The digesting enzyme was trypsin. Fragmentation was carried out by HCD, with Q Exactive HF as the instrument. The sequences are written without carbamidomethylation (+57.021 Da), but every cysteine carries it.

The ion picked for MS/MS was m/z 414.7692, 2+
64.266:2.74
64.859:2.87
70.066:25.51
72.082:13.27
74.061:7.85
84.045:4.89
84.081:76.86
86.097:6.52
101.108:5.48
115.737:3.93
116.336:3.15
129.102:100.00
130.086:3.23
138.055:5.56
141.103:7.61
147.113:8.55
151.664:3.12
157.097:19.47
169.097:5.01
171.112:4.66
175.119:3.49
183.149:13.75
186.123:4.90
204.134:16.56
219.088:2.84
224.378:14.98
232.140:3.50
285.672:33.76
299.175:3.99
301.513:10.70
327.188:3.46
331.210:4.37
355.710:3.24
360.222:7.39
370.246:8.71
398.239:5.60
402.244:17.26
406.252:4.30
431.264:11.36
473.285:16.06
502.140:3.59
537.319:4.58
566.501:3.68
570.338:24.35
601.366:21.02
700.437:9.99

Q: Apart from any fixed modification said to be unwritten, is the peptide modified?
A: No modification to report.

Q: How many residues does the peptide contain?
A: It contains 9 residues.

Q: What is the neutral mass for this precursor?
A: Multiplying (m/z − 1.00728) by 2 gives a neutral mass of 827.524 Da.

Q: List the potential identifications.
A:
- KVGIAGVGK (confidence 99%)

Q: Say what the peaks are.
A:
- Imm-V, 72.082
- Imm-K-NH3, 84.081
- Imm-L/I, 86.097
- a1, 101.108
- y1-H2O, 129.102
- y1-NH3, 130.086
- y1, 147.113
- y2-H2O, 186.123
- y2, 204.134
- y4, 360.222
- precursor-NH3++, 406.252
- y5, 431.264
- y7, 601.366
- y8, 700.437
Likely also present: GVTPAAVGR, charge 2, m/z 414.24; its peaks: b2 157.097, y1 175.119, y2 232.140, y3 331.210, y4 402.244, y5 473.285, y6 570.338